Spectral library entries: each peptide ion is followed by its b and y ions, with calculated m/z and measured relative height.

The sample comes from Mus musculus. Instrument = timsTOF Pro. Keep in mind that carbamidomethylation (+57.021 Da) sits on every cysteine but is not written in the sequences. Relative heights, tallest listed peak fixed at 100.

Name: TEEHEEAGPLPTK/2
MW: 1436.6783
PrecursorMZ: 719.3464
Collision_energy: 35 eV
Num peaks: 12
345.213 28 y3
497.199 12 b4
555.350 100 y5
612.372 72 y6
626.242 45 b5
755.284 58 b6
812.451 69 y8
826.321 50 b7
883.343 53 b8
941.494 42 y9
980.396 32 b9
1093.480 53 b10

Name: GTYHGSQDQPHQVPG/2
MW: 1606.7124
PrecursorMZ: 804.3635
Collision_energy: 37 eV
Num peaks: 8
459.199 100 b4
516.220 82 b5
603.252 13 b6
634.331 30 y6
731.311 30 b7
846.338 58 b8
974.396 43 b9
1005.475 32 y9

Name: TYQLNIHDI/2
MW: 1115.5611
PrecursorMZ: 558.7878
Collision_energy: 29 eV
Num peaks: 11
384.188 82 y3
393.177 60 b3
497.272 63 y4
506.261 68 b4
611.315 52 y5
620.304 100 b5
724.399 56 y6
733.388 67 b6
852.457 54 y7
870.447 61 b7
1015.521 49 y8

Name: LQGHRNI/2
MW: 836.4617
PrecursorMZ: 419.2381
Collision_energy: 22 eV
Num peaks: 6
299.171 100 b3
402.246 79 y3
436.230 30 b4
539.305 54 y4
596.326 76 y5
724.385 39 y6

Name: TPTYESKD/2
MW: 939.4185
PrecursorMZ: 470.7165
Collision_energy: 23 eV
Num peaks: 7
349.172 84 y3
463.219 95 b4
478.214 64 y4
641.278 71 y5
742.325 51 y6
807.388 45 b7
839.378 100 y7

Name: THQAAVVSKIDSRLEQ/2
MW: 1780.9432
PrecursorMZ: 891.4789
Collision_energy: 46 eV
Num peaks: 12
367.172 56 b3
438.210 66 b4
509.247 12 b5
608.315 39 b6
632.336 65 y5
707.383 75 b7
747.363 55 y6
860.447 27 y7
922.510 56 b9
988.542 100 y8
1035.595 47 b10
1075.574 30 y9

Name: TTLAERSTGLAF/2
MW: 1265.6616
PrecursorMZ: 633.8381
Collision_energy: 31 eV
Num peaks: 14
316.187 41 b3
387.224 48 b4
508.277 32 y5
516.266 72 b5
672.367 35 b6
751.410 49 y7
759.400 44 b7
860.447 42 b8
880.452 32 y8
917.469 75 b9
951.489 90 y9
1030.553 92 b10
1064.573 46 y10
1101.590 100 b11

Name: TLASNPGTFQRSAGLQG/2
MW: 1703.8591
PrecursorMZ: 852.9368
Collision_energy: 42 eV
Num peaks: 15
317.182 49 y3
373.208 58 b4
374.203 40 y4
445.241 17 y5
487.251 30 b5
532.273 7 y6
584.304 43 b6
641.325 70 b7
688.374 59 y7
742.373 55 b8
816.432 100 y8
889.441 49 b9
963.501 61 y9
1017.500 70 b10
1064.548 16 y10

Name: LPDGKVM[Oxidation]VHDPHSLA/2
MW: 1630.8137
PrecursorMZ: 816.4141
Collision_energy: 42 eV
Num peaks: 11
326.171 23 b3
427.230 36 y4
511.287 41 b5
524.283 100 y5
610.356 27 b6
639.310 41 y6
757.391 31 b7
776.369 45 y7
856.460 39 b8
993.519 33 b9
1022.472 22 y9

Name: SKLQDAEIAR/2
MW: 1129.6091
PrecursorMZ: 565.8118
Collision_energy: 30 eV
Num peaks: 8
359.240 73 y3
488.283 72 y4
559.320 100 y5
572.304 53 b5
674.347 61 y6
802.405 100 y7
885.468 27 b8
915.489 99 y8

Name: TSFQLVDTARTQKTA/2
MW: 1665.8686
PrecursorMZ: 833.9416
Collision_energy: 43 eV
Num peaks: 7
464.214 100 b4
577.298 72 b5
704.405 62 y6
791.393 49 b7
892.441 79 b8
991.517 85 y9
1090.585 29 y10

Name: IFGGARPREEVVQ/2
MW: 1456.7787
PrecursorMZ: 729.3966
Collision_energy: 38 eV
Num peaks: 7
345.213 33 y3
446.240 43 b5
474.256 17 y4
602.341 100 b6
855.495 22 b8
856.452 40 y7
1012.553 13 y8